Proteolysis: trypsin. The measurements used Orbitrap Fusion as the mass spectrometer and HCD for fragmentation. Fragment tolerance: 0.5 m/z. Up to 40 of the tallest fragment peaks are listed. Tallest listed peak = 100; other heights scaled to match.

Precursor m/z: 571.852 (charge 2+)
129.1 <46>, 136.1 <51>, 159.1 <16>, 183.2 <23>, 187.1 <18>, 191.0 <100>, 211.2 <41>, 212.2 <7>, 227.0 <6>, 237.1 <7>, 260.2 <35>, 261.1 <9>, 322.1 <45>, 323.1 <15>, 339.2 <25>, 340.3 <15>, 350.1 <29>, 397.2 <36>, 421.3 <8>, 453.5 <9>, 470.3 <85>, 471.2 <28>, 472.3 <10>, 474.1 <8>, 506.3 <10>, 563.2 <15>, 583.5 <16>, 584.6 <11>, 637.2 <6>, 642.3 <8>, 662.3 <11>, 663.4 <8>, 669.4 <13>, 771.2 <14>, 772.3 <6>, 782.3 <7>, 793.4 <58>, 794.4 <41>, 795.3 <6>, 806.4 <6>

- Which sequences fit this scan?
  YWPIIPLKL
Estimated probability: 0.99

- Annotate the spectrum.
  470.3	y4
793.4	y7
322.1	a2
397.2	y7 2+
260.2	y2
350.1	b2
471.2	y4 13C
159.1	imm. W
583.5	y5
506.3	b8 2+

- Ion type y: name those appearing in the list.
  y2, y4, y5 and y7.

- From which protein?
  Gem-associated protein 8 isoform X1 (gemin8.L, A0A8J0UEC8), residues 294 to 302 (shared; other genes: 3).

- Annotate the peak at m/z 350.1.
  The peak at m/z 350.1 belongs to b2, i.e. the first 2 residues (YW), charge 1+.

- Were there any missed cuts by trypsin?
  1, after K8.